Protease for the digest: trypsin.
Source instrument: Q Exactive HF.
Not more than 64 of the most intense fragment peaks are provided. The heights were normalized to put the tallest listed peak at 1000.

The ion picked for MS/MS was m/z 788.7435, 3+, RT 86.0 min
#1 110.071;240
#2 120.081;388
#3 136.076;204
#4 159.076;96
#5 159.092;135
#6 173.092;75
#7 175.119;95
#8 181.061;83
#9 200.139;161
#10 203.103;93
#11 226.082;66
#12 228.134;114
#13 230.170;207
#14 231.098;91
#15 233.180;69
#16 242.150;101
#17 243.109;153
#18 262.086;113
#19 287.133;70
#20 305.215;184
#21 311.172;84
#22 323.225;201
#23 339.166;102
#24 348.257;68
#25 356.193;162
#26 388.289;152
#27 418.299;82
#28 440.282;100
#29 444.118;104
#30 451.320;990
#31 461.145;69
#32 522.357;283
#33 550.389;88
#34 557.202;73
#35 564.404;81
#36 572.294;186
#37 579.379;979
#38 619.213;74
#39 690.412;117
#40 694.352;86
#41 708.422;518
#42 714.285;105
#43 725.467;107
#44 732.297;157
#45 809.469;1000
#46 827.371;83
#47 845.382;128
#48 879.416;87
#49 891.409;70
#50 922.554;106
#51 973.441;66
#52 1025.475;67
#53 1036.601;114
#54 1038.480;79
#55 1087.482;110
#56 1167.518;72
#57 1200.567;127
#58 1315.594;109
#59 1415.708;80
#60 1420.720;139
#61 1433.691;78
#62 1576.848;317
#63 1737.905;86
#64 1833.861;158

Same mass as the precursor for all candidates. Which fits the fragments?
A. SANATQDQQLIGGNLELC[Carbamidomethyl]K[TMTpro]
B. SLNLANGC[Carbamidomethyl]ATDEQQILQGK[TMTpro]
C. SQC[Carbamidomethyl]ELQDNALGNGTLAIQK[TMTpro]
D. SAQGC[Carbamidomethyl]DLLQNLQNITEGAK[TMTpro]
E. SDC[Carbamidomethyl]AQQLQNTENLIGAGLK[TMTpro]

Final answer: D, SAQGC[Carbamidomethyl]DLLQNLQNITEGAK[TMTpro]. Matched b and y ion counts: 2 for A, 1 for B, 2 for C, 15 for D and 2 for E.

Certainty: 0.99
Peak identities:
b2 159.076
int. NL-28 200.139
int. TE-28 203.103
int. NL 228.134
int. TE 231.098
int. LQ 242.150
int. QN 243.109
b3 287.133
tag ion 305.215
int. LQN 356.193
y1 451.320
int. QGC[Carbamidomethyl]D 461.145
y2 522.357
y3 579.379
b6 619.213
y4-18 690.412
y4 708.422
b7-18 714.285
b7 732.297
y5 809.469
b8-18 827.371
b8 845.382
y6 922.554
b9 973.441
y7 1036.601
b10 1087.482
b11 1200.567